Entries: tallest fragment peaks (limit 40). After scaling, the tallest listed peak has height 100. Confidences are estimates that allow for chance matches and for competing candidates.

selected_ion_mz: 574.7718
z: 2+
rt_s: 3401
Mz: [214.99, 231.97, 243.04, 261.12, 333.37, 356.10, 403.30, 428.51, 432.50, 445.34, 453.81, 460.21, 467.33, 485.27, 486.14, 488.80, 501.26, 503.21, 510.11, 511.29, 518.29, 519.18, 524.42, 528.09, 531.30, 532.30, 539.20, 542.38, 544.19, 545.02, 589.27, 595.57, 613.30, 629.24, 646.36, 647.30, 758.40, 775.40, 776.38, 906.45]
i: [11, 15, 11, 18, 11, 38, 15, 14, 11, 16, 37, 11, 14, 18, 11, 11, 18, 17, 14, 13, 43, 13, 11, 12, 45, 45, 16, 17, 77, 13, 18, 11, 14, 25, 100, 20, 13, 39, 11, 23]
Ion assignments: y3 +K(carb)GR (403.30); y4 +D (518.29); y5 +A (589.27); y6 +G (646.36); y7 +E (775.40); y8 +M (906.45); y8++ (453.81); b2 +EL (243.04); b4 +ME (503.21); y7-NH3 (758.40); b3-H2O (356.10); b4-H2O (485.27); b6-H2O (613.30); y4-NH3 or y9-H2O++ (501.26); y4 M+1 (519.18); y6 M+1 (647.30); y7 M+1 (776.38)
Possible peptides:
1. ELMEGADK(carb)GR, fairly high
Calculated mass: 1147.5292 Da
Matched intensity: 50%
Bonds covered: 6 of 9
Observed mass: 1147.529 Da

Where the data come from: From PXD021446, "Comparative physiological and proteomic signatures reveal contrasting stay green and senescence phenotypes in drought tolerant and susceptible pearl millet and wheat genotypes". The study covers Triticum aestivum and [Pennisetum] glaucum subsp. monodii. Comparative physiological and proteomic study of drought stress responses in drought-tolerant and susceptible genotypes of pearl millet (843-22B, ICTP8203) and wheat (White Fife, TRI 5630). Roots, leaves and seeds were collected from well-watered control and drought-stressed plants with four biological replicates per condition to define stay-green and senescence proteome signatures. Cleaved with trypsin. The measurements used LTQ Orbitrap Elite as the mass spectrometer and CID for fragmentation. Fragment tolerance: 0.5 m/z.